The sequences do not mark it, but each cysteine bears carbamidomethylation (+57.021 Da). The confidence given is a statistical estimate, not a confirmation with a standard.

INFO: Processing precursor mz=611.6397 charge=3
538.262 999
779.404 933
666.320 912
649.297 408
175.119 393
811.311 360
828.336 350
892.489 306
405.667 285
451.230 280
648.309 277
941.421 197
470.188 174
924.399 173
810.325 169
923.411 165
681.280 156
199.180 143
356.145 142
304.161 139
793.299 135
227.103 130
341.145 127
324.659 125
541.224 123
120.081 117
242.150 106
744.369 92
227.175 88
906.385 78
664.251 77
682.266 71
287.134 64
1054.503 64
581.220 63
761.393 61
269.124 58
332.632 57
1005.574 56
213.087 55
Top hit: PEENAGTELLLQSFER (prob. 99%)
Modified residues: none | Molecular formula: C79H125N21O29 | Theoretical neutral mass: 1831.8952 Da | Matched intensity: 89% | Protein's organism: Homo sapiens
Annotation: {"imm F": 120.081, "y1": 175.119, "internal LL-CO": 199.180, "b2": 227.103, "internal LL": 227.175, "internal LQ": 242.150, "y2-NH3": 287.134, "y2": 304.161, "y5-H2O++": 324.659, "b3": 356.145, "y3": 451.230, "b4": 470.188, "y4": 538.262, "b5": 541.224, "b6-NH3": 581.220, "y5-H2O": 648.309, "y5-NH3": 649.297, "y5": 666.320, "b7-H2O": 681.280, "b7-NH3": 682.266, "y6-H2O": 761.393, "y6": 779.404, "b8-H2O": 810.325, "b8-NH3": 811.311, "b8": 828.336, "y7": 892.489, "b9-H2O": 923.411, "b9-NH3": 924.399, "b9": 941.421, "y8": 1005.574, "b10": 1054.503}

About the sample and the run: Derived from Homo sapiens. Fragmentation technique: HCD.